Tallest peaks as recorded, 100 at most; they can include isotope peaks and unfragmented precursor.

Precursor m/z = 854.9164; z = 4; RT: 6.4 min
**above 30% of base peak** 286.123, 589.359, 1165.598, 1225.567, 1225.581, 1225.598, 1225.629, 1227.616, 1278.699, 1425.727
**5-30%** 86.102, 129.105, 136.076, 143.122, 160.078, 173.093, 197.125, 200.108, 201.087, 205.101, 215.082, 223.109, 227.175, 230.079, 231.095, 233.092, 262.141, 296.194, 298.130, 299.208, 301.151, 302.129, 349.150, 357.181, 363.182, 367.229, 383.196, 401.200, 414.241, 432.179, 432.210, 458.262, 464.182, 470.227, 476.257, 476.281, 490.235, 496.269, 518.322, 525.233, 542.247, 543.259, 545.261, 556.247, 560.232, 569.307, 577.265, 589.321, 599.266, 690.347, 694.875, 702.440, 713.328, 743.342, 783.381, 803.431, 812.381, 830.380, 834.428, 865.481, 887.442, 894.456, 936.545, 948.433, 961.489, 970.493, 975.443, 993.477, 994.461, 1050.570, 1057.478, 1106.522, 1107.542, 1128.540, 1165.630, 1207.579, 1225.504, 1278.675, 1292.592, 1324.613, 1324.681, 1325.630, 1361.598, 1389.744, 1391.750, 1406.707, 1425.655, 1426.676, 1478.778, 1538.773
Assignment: (cam)-LKEDAESYLGESVTEAVITVPAYFNDSQRK
Chance of being right: 20%
Alternatives: LK(cam)EDAESYLGESVTEAVITVPAYFNDSQRK (15%)
Fragment assignments (first sequence): 894.456 y7 | 1128.540 y9 | 1225.598 y10 | 1324.681 y11 | 1425.727 y12 | 1538.773 y13 | 299.208 b2 | 743.342 b6 | 830.380 b7 | 1106.522 b9 | 1292.592 b11 | 414.241 y3-NH3 | 1207.579 y10-H2O | 961.489 y17-NH3 2+ | 363.182 b6-H2O 2+ | 812.381 b7-H2O | 975.443 b8-H2O | 545.261 b9-NH3 2+ | 1361.598 b12-H2O | 401.200 int(VTEA) | 136.076 Y immonium

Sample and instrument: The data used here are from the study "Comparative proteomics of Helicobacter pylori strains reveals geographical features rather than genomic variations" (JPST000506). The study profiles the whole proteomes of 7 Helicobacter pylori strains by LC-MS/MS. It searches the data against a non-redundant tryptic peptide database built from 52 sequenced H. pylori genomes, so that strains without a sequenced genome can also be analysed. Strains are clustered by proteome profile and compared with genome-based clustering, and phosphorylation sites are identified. Conditions of this sample: organism: Helicobacter pylori. Peptides were generated by digestion with trypsin.